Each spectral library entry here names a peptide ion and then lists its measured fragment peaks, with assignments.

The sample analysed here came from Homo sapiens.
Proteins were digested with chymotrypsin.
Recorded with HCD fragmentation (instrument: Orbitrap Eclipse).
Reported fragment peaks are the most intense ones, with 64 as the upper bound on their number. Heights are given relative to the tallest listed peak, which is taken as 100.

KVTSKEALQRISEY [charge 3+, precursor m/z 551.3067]
120.080 | 15
129.092 | 7
129.102 | 100
136.075 | 32 Y immonium
141.102 | 7
145.097 | 7
165.054 | 21
166.086 | 10
171.112 | 12
175.118 | 8
178.053 | 15
181.570 | 16
182.081 | 36 y1
183.148 | 15
188.070 | 7
203.102 | 18
216.135 | 9
226.118 | 19
228.134 | 21
244.127 | 7
276.135 | 10
283.140 | 9
293.113 | 12 y2-18
299.171 | 11
358.169 | 8
428.227 | 9
428.732 | 17
493.791 | 9
494.279 | 18
498.779 | 9
502.294 | 12
533.296 | 8
541.816 | 20
542.311 | 25
542.803 | 9
545.629 | 11 precursor-17(3+)
546.295 | 8
571.331 | 8 b10(2+)
572.327 | 8
622.336 | 8
630.357 | 14
644.343 | 8
662.861 | 10
668.353 | 9
687.389 | 7
704.380 | 9
712.875 | 16 y12(2+)
727.402 | 8 b7-17
735.908 | 12 b13(2+)
736.419 | 11
743.443 | 14
744.434 | 15 b7
761.889 | 11
762.412 | 16 y13(2+)
762.905 | 13
776.924 | 8
788.457 | 9
795.404 | 25 y6
796.422 | 8
857.486 | 34
908.482 | 17 y7
974.928 | 7
979.524 | 30 y8
1108.565 | 19 y9
Probability correct: 99%

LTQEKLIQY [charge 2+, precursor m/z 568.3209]
120.080 | 41
129.102 | 92
133.042 | 17
136.075 | 59 Y immonium
142.122 | 30
152.107 | 16
157.097 | 15
165.054 | 39
166.086 | 30
169.133 | 16
179.048 | 21
181.563 | 28
182.081 | 100 y1
187.144 | 89 a2
188.071 | 20
197.128 | 21 b2-18
205.097 | 19
215.139 | 57 b2
217.118 | 45
221.128 | 39
226.082 | 21
230.114 | 21
240.133 | 20
242.150 | 22
247.108 | 25
258.110 | 17
274.123 | 21
292.129 | 84 y2-18
293.114 | 73 y2-17
310.140 | 24 y2
325.188 | 17 b3-18
339.079 | 38
386.205 | 16 int(QEK)
452.251 | 17 y7-18(2+)
458.254 | 19
482.261 | 40
494.309 | 16
499.289 | 24 int(QEKL)
543.344 | 37
565.176 | 26
571.339 | 67
595.348 | 36
600.334 | 37 b5
610.324 | 20
612.373 | 40
664.402 | 22 y5
695.409 | 43 b6-18
711.367 | 15
713.420 | 93 b6
723.406 | 17
740.425 | 24
767.928 | 17
769.443 | 16
793.444 | 33 y6
797.428 | 28
826.504 | 48 b7
841.482 | 17
872.466 | 16
892.532 | 40
903.484 | 17 y7-18
904.478 | 27 y7-17
920.529 | 33
921.508 | 26 y7
1022.548 | 17 y8
Probability correct: 99%

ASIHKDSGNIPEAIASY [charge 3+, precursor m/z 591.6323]
120.080 | 11
129.102 | 42
136.075 | 54 Y immonium
150.058 | 27
152.053 | 12
159.076 | 10 b2
159.091 | 10
165.054 | 38
181.570 | 16
182.081 | 85 y1
185.165 | 80
186.124 | 12
188.070 | 10
199.108 | 13
201.123 | 21
205.097 | 16
209.103 | 9
213.160 | 95
223.108 | 12
227.103 | 32
229.118 | 26
243.134 | 16
244.132 | 13
246.128 | 20
249.127 | 12
269.113 | 62 y2
274.121 | 16
298.140 | 66 int(PEA)
302.114 | 15
314.208 | 11
319.141 | 30
342.203 | 100
383.230 | 13
388.164 | 17
389.150 | 16
409.221 | 9 b4
411.225 | 13 int(IPEA)
413.278 | 12
441.270 | 14
442.275 | 14
450.285 | 12
478.279 | 11
479.278 | 12
498.265 | 11
535.808 | 31
564.376 | 9
583.837 | 29
584.315 | 12
600.385 | 12
604.294 | 25
625.312 | 19 b12(2+)
646.831 | 17
652.335 | 14 b6
660.834 | 44 b13(2+)
703.376 | 10
738.391 | 9
781.358 | 10
791.411 | 17
904.477 | 11
910.442 | 23 b9
995.529 | 9 a10
1023.528 | 51 b10
1094.557 | 11
1146.610 | 10
Probability correct: 99%